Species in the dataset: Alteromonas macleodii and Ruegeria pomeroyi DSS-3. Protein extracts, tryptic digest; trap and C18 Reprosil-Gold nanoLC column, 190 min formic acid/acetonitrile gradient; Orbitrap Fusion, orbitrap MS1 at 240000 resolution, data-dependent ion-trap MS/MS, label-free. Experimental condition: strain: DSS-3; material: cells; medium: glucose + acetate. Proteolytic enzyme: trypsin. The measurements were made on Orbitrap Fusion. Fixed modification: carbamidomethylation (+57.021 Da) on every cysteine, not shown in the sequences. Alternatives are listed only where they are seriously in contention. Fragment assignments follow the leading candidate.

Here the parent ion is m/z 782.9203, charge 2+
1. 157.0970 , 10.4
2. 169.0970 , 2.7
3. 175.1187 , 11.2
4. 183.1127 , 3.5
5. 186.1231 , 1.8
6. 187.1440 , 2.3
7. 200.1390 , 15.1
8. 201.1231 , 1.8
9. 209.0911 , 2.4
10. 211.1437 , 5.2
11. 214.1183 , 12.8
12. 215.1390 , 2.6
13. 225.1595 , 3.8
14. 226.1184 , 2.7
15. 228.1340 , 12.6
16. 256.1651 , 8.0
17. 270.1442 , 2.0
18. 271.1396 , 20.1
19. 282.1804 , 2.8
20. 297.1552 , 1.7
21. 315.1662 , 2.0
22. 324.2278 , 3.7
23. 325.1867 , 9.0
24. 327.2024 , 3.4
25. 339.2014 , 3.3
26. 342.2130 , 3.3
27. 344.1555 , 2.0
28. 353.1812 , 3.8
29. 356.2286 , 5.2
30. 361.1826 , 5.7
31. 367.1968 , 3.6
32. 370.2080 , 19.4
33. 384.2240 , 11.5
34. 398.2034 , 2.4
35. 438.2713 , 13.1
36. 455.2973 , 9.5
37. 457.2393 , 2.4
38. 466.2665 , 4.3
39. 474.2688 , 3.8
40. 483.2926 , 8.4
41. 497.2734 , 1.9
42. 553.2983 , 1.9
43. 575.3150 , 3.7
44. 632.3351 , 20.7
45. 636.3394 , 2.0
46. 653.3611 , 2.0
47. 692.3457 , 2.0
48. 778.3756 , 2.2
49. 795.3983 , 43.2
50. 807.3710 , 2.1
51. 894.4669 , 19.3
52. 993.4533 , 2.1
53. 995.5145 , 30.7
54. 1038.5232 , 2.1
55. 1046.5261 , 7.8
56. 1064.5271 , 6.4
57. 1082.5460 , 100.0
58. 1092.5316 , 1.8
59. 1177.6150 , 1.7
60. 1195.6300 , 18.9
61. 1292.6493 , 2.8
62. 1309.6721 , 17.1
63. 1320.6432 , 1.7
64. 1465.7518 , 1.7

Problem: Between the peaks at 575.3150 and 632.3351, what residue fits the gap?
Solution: The distance between the peaks is 57.0201, which fits the residue mass of glycine (G), 57.0215.

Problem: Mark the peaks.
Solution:
175.1187,y1+
361.1826,y3+
474.2688,y4+
575.3150,y5+
632.3351,y6+
795.3983,y7+
398.2034,y7++
894.4669,y8+
995.5145,y9+
1082.5460,y10+
1195.6300,y11+
1309.6721,y12+
1465.7518,y14+
157.0970,b2+
256.1651,b3+
370.2080,b4+
483.2926,b5+
344.1555,y3-NH3+
457.2393,y4-NH3+
778.3756,y7-NH3+
1064.5271,y10-H2O+
1177.6150,y11-H2O+
1292.6493,y12-NH3+
353.1812,b4-NH3+
466.2665,b5-NH3+
553.2983,b6-NH3+
653.3611,b7-H2O+
342.2130,a4+
455.2973,a5+
183.1127,int(IS-H2O)
186.1231,int(VN-CO)
187.1440,int(TL-CO)
200.1390,int(NI-CO)
201.1231,int(IS)
214.1183,int(VN)
215.1390,int(TL)
228.1340,int(NI)
271.1396,int(GVN)
297.1552,int(NIS-H2O)
315.1662,int(NIS)
327.2024,int(VNI)
384.2240,int(GVNI)

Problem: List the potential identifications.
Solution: VGVNISTVYGTLGER
Reliability: firm, 99%
Close rivals: none

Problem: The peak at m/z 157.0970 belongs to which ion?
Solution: The signal at m/z 157.0970 corresponds to b2+, namely the first 2 residues (VG), charge 1+.